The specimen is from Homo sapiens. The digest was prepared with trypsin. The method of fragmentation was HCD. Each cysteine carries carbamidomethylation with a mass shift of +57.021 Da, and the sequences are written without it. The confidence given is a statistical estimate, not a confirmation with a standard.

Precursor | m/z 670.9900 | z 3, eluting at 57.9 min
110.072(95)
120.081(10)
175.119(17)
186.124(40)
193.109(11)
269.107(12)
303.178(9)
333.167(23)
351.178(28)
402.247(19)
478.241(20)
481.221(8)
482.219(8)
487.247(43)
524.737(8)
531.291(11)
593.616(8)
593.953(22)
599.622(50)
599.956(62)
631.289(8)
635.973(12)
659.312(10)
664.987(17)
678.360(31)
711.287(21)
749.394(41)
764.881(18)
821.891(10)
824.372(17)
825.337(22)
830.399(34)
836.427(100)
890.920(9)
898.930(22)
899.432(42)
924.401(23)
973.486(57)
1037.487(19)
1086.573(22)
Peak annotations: 175.119 = y1 +R, 303.178 = y3 +GA, 402.247 = y4 +V, 531.291 = y5 +E, 678.360 = y6 +F, 749.394 = y7 +A, 836.427 = y8 +S, 973.486 = y9 +H, 487.247 = y9^2, 1086.573 = y10 +L, 764.881 = y14^2, 830.399 = y15^2 +M, 898.930 = y16^2 +H, 599.622 = y16^3, 351.178 = b3 +NVH, 482.219 = b4 +M, 711.287 = b6 +ND, 825.337 = b7 +N, 924.401 = b8 +V, 1037.487 = b9 +L, 631.289 = b11^2 +HS, 478.241 = y9-H2O^2, 821.891 = y15-NH3^2, 333.167 = b3-H2O, 186.124 = a2, 664.987 = parent-NH3^3, 269.107 = int(HM), 110.072 = imm. H, 120.081 = imm. F, 599.956 = y16^3 13C, 899.432 = y16^2 13C
Sequences that fit:
#1 NVHMNDNVLHSAFEVGAR via the M+1 peak (prob. 90%)
Chemical formula: C85H132N28O27S
Bonds covered: 14 of 17
From protein: GDP-L-fucose synthase (GFUS, Q13630)
Position in protein: 90-107
Neutral mass: 2009.948 Da (M+1 peak)